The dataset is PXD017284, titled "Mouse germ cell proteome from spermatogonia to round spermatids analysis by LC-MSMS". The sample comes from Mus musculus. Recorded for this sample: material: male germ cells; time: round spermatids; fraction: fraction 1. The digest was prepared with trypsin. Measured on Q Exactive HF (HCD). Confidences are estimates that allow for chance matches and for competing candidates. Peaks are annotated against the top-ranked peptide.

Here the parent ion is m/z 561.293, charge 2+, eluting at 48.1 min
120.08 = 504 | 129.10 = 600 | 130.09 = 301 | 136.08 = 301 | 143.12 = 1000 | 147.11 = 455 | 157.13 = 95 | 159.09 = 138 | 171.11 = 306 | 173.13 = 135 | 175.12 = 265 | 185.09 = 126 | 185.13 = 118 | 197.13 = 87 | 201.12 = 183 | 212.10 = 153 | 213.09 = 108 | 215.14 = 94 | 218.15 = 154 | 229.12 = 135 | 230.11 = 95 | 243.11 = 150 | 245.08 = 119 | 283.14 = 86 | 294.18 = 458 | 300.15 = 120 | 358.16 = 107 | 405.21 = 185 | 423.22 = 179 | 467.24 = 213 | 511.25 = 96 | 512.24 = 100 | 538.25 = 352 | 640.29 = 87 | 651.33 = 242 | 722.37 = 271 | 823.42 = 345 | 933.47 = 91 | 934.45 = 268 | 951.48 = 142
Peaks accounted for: 147.11 (y1 +K) | 294.18 (y2 +F) | 423.22 (y3 +E) | 538.25 (y4 +D) | 651.33 (y5 +L) | 722.37 (y6 +A) | 823.42 (y7 +T) | 951.48 (y8 +Q) | 171.11 (b2 +AV) | 129.10 (y1-H2O) | 130.09 (y1-NH3) | 405.21 (y3-H2O) | 933.47 (y8-H2O) | 934.45 (y8-NH3) | 467.24 (y8-H2O^2+) | 143.12 (a2) | 157.13 (internal AL-CO) | 185.13 (internal AL) | 201.12 (internal LD-CO) | 212.10 (internal QT-H2O) | 229.12 (internal LD) | 230.11 (internal QT) | 245.08 (internal DE) | 300.15 (internal ALD) | 358.16 (internal LDE) | 120.08 (immonium F)
Peptide: AVQTALDEFK, firm, 99%
Explained intensity: 78%
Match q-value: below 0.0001
Source protein: RB1-inducible coiled-coil protein 1 (Rb1cc1, Q9ESK9)
Residues: 1237-1246
Organism: Mus musculus
Order not fixed by the main ion series: A1-V2